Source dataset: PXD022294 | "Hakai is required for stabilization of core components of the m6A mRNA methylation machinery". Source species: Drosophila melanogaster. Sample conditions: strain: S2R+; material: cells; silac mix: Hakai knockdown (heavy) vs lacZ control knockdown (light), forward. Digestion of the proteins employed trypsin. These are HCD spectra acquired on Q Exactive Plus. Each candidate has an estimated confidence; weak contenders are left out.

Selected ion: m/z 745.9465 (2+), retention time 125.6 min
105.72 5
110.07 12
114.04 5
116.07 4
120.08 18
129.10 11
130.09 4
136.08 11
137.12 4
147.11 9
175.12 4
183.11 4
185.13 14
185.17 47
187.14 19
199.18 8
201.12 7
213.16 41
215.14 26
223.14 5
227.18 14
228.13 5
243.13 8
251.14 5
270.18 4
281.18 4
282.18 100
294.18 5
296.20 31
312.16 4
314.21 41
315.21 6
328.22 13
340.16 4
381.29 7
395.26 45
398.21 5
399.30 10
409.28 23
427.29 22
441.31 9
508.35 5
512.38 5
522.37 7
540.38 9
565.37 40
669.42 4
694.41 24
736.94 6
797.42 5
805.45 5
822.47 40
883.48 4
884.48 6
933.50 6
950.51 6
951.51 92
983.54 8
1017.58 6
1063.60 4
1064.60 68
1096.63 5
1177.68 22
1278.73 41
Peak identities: 185.13 = y1 +R[+10.0083], 282.18 = y2 +P, 395.26 = y3 +I, 508.35 = y4 +I, 565.37 = y5 +G, 694.41 = y6 +E, 822.47 = y7 +Q, 951.51 = y8 +E, 1064.60 = y9 +L, 1177.68 = y10 +L, 1278.73 = y11 +T, 213.16 = b2 +LV, 314.21 = b3 +T, 427.29 = b4 +L, 540.38 = b5 +L, 669.42 = b6 +E, 983.54 = b9 +QEG, 1096.63 = b10 +I, 805.45 = y7-NH3, 933.50 = y8-H2O, 296.20 = b3-H2O, 409.28 = b4-H2O, 522.37 = b5-H2O, 185.17 = a2, 399.30 = a4, 512.38 = a5, 736.94 = precursor-H2O^2, 183.11 = internal-VT-H2O, 187.14 = internal-TL-CO, 199.18 = internal-LL-CO, 201.12 = internal-VT, 215.14 = internal-TL, 227.18 = internal-LL, 243.13 = internal-LE, 328.22 = internal-TLL
First choice: LVTLLEQEGIIPR[+10.0083]
Reliability: near certain
Next best: nothing close
Modified residues: a heavy SILAC label on R13 | Error: +2.7 ppm | Bond coverage: 11 of 12 | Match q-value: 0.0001 | Measured neutral mass: 1489.878 Da | Order not shown by the fragments: L1-V2